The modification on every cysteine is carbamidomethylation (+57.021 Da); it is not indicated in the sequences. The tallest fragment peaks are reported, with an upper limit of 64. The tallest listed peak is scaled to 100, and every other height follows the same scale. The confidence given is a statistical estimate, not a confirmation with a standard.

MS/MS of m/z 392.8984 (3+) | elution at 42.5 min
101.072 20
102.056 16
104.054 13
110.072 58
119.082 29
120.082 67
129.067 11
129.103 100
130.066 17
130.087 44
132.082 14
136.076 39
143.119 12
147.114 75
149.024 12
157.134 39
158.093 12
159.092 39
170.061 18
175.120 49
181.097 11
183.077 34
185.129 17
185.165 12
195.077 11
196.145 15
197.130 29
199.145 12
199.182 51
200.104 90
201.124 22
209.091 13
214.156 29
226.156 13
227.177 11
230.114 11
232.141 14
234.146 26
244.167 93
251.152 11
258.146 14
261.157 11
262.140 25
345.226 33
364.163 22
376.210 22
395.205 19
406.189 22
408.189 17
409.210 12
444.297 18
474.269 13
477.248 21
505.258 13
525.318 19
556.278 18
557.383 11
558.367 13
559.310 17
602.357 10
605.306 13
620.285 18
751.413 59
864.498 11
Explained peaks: {"147.11": "y1 +K", "525.32": "y4 +HLQ", "751.41": "y6 +PE", "376.21": "y6++", "864.50": "y7 +L", "185.13": "b2 +IA", "129.10": "y1-H2O", "130.09": "y1-NH3", "258.15": "y2-NH3", "157.13": "a2", "364.16": "internal-PEH", "477.25": "internal-LPEH", "605.31": "internal-PEHLQ", "101.07": "imm Q", "102.06": "imm E", "110.07": "imm H"}
Candidates:
#1 IAQLPEHLQK (very high)
Mods: none; Elemental formula: C53H89N15O15; Calculated mass: 1175.6663 Da; Share of listed intensity explained: 33%; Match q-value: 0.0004; Protein: Asr1p (ASR1, A0A1D8PEZ0); Precursor neutral mass: 1175.673 Da

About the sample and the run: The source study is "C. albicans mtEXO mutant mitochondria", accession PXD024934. The sample was sourced from Candida albicans. Sample conditions: material: isolated mitochondria; extract: FASP trypsin digest. Digestion protease: trypsin. The instrument in this experiment was LTQ Orbitrap Elite; ions were fragmented by HCD.